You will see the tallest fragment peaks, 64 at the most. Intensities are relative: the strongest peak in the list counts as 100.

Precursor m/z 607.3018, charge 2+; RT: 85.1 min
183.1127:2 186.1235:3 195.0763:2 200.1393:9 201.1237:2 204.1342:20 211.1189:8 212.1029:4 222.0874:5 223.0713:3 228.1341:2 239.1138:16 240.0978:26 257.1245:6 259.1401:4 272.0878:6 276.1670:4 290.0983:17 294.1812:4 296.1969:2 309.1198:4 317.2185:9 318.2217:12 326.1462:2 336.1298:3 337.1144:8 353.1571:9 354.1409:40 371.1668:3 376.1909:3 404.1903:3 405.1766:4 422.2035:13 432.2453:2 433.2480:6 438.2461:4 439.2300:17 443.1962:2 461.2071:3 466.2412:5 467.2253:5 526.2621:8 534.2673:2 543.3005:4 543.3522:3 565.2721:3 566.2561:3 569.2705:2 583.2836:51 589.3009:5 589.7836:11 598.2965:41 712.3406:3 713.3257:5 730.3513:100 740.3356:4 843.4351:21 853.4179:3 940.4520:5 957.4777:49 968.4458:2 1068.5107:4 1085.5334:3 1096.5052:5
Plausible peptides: {"QQNIFGSYTR": "high, 99%"}
Modifications: none
Elemental formula: C53H80N16O17
Share of listed intensity explained: 71%
From protein: 2-succinyl-5-enolpyruvyl-6-hydroxy-3-cyclohexene-1-carboxylate synthase (menD, Q8KBE8)
Location: 122-131
Explained peaks:
200.1393 internal NI-CO
228.1341 internal NI
239.1138 b2-H2O+
240.0978 b2-NH3+
257.1245 b2+
259.1401 y2-NH3+
276.1670 y2+
353.1571 b3-H2O+
354.1409 b3-NH3+
371.1668 b3+
422.2035 y3-NH3+
439.2300 y3+
466.2412 b4-H2O+
467.2253 b4-NH3+
526.2621 y4+
534.2673 y9-H2O++
565.2721 y5-H2O+
566.2561 y5-NH3+
583.2836 y5+
598.2965 precursor-H2O++
712.3406 y6-H2O+
713.3257 y6-NH3+
730.3513 y6+
843.4351 y7+
940.4520 y8-NH3+
957.4777 y8+
1068.5107 y9-NH3+
1085.5334 y9+

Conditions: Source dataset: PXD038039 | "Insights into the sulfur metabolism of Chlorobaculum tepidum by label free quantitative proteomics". Material from Chlorobaculum tepidum TLS was analysed. Sample conditions: material: whole cell lysate; time: 40 hours post incubation. The digestion used trypsin. Fragmentation was done with HCD.